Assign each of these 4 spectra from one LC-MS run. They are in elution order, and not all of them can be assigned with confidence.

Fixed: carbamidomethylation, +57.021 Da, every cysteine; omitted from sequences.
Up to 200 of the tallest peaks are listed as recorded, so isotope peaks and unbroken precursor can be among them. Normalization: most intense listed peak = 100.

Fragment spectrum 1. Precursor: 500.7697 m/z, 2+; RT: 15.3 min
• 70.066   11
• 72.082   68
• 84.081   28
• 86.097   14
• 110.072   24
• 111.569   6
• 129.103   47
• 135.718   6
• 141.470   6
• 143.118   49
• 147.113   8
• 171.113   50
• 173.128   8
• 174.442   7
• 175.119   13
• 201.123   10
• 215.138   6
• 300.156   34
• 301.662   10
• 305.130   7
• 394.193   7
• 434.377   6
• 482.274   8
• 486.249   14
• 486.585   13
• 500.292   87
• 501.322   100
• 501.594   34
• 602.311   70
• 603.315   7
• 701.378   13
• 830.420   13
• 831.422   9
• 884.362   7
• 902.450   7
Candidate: VAEVPQTEK [favoured, 75%]; another sequence or form [outside chance, 25%]
Ion assignments:
70.066 → imm. P
72.082 → imm. V
84.081 → imm. K-NH3
129.103 → y1-H2O
143.118 → a2
147.113 → y1
171.113 → b2
300.156 → b3
301.662 → y5(2+)
602.311 → y5
603.315 → y5 M+1
701.378 → y6
830.420 → y7
831.422 → y7 M+1

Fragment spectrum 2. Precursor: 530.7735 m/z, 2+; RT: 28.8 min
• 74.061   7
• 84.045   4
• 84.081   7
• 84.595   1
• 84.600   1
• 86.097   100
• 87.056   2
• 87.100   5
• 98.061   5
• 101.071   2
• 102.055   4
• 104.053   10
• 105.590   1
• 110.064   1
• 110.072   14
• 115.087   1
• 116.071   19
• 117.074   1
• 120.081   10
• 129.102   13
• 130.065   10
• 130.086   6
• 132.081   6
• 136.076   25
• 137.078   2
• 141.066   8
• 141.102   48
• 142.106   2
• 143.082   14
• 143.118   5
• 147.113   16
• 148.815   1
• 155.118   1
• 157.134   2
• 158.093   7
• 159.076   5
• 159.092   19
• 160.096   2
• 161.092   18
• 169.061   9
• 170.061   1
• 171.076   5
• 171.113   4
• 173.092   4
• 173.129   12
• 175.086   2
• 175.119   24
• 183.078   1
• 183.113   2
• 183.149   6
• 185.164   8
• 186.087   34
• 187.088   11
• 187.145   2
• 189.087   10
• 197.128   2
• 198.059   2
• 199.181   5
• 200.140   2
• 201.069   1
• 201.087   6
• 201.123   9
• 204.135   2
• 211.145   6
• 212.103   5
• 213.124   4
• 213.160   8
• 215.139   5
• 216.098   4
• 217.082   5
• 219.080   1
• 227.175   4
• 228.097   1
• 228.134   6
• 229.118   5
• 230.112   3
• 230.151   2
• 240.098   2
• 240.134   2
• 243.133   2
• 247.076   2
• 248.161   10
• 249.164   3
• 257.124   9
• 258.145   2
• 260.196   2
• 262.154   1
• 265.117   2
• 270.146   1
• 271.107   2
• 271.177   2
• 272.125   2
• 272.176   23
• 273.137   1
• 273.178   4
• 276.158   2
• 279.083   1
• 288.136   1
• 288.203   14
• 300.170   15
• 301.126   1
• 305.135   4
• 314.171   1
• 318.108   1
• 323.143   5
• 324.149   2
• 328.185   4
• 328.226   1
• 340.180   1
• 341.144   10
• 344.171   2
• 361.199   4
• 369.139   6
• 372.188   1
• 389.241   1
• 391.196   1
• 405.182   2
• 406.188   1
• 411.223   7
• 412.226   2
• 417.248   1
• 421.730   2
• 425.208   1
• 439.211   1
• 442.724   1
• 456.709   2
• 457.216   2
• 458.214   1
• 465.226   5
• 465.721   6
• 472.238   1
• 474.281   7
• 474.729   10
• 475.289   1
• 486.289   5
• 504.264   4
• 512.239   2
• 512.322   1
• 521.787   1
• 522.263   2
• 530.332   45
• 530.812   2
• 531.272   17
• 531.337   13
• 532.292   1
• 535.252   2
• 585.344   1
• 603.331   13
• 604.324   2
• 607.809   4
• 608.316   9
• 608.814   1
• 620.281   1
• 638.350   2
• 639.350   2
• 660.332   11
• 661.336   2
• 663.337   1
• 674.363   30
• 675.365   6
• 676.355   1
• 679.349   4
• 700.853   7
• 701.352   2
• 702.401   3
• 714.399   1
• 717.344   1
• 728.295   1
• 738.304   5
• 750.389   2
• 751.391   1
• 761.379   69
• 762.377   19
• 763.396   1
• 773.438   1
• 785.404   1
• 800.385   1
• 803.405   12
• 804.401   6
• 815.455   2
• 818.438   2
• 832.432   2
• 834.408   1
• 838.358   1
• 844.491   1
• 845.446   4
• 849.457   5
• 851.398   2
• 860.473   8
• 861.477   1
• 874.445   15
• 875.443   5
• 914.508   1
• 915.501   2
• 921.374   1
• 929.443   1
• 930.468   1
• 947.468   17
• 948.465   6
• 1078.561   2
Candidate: IWTENELR [favoured, 80%]; another sequence or form [outside chance, 20%]
Ion assignments:
74.061 → imm. T
84.045 → imm. E-H2O
86.097 → imm. L/I
87.056 → imm. N
87.100 → imm. L/I M+1
102.055 → imm. E
158.093 → y1-NH3
159.092 → imm. W
160.096 → imm. W M+1
175.119 → y1
271.177 → y2-NH3
272.176 → a2
273.178 → a2 M+1
288.203 → y2
300.170 → b2
372.188 → y6-H2O(2+)
417.248 → y3
465.226 → y7-H2O(2+)
465.721 → y7-NH3(2+)
522.263 → precursor-NH3(2+)
660.332 → y5
661.336 → y5 M+1
761.379 → y6
762.377 → y6 M+1
929.443 → y7-H2O
947.468 → y7
948.465 → y7 M+1
Apparently also in the isolation window: LPLESMESR/2 at m/z 531.27, with b2 211.145, y2 262.154, y3 391.196, y6 738.304, b7 800.385, y7 851.398

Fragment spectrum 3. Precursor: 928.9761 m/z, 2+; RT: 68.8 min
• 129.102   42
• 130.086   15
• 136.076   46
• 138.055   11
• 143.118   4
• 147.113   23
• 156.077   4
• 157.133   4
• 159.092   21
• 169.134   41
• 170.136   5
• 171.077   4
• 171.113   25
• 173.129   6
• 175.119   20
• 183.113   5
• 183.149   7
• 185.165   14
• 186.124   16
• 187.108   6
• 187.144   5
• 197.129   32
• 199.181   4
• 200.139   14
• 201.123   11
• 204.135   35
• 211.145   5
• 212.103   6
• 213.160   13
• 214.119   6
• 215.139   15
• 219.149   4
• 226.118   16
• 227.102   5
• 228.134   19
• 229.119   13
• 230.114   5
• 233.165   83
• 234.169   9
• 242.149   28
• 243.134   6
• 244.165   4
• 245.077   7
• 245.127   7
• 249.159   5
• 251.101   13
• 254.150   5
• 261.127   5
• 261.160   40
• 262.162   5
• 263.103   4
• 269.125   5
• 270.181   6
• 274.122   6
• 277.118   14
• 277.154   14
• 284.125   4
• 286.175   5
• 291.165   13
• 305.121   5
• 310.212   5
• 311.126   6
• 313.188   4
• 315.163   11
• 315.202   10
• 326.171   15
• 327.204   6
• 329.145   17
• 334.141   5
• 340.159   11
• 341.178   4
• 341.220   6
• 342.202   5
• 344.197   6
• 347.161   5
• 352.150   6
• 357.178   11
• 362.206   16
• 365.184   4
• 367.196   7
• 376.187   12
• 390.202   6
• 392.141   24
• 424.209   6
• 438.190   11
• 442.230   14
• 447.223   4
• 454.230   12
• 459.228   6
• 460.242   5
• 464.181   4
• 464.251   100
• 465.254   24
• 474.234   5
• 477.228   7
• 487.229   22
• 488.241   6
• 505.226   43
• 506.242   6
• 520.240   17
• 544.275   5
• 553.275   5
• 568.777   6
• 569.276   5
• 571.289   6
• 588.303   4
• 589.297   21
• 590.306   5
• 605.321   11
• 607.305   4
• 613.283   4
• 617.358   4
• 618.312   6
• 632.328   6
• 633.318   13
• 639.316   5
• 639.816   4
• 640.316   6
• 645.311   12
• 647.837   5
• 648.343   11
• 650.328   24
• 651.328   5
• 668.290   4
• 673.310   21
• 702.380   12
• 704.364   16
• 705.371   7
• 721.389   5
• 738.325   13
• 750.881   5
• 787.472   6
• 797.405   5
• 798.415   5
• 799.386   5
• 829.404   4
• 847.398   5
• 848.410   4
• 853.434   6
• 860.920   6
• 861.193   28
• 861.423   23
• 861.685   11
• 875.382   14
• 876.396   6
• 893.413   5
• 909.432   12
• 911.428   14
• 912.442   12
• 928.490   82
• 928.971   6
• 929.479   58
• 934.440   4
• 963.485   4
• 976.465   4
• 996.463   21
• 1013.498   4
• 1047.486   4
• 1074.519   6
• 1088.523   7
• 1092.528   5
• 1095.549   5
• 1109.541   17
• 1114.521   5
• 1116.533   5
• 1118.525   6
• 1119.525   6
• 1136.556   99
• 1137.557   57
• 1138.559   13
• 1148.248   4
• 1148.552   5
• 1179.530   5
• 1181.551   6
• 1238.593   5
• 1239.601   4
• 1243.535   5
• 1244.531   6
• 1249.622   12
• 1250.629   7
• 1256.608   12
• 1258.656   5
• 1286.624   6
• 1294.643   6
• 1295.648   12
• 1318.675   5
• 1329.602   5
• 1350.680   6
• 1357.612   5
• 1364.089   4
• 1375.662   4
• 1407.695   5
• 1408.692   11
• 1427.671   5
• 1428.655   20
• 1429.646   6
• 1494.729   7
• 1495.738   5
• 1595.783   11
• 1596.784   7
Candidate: not identified

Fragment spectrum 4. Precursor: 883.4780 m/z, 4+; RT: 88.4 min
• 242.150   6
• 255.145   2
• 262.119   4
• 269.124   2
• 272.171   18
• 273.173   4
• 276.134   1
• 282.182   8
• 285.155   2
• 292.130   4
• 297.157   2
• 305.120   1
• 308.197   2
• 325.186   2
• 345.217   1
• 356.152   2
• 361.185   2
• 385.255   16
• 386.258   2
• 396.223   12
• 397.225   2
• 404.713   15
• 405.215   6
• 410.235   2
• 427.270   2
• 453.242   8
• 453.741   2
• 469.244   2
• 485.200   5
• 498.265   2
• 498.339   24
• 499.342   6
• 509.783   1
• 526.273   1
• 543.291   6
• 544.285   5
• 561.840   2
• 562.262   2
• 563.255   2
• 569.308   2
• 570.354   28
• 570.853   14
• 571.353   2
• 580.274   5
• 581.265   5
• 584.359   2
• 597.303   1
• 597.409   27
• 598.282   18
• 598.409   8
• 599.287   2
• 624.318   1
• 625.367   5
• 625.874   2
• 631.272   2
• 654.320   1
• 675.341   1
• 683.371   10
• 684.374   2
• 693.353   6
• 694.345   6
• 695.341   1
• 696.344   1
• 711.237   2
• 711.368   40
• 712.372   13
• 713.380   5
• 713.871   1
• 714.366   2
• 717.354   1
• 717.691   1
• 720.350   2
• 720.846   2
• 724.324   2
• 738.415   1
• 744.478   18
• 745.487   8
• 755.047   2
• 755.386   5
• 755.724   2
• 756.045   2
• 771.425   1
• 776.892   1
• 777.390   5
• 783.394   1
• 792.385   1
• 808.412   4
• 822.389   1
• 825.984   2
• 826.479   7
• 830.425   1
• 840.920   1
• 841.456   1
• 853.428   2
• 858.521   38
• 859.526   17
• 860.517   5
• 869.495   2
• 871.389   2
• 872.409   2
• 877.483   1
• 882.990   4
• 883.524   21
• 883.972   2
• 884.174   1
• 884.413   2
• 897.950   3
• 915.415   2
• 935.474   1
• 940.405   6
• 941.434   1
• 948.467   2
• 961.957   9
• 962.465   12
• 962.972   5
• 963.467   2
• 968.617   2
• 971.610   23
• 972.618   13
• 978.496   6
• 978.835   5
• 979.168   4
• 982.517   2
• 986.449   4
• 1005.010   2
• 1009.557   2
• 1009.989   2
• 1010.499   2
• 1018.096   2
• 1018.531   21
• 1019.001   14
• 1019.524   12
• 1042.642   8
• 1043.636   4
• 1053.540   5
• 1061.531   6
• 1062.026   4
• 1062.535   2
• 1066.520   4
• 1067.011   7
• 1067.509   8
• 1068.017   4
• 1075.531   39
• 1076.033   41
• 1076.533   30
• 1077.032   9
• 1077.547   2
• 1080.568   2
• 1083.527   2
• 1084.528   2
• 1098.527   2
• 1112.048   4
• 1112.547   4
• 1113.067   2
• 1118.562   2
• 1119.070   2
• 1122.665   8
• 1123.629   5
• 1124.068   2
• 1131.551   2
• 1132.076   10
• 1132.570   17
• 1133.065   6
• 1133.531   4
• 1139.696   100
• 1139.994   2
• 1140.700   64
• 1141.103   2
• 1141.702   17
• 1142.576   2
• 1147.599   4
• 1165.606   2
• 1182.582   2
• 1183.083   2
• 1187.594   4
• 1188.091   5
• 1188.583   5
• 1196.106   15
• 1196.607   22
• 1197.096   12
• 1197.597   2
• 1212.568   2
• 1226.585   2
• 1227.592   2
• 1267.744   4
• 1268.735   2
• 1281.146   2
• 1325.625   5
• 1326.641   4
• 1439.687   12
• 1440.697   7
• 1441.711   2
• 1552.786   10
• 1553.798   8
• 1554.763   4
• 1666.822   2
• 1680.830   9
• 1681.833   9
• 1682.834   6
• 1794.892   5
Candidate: unidentified

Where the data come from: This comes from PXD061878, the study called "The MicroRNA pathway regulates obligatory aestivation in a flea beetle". The sample was obtained from Psylliodes chrysocephalus. Conditions of this sample: material: whole body, adult females (pool of 4). Digestion of the proteins employed trypsin. The fragmentation method was HCD, and the measurements were made on Q Exactive.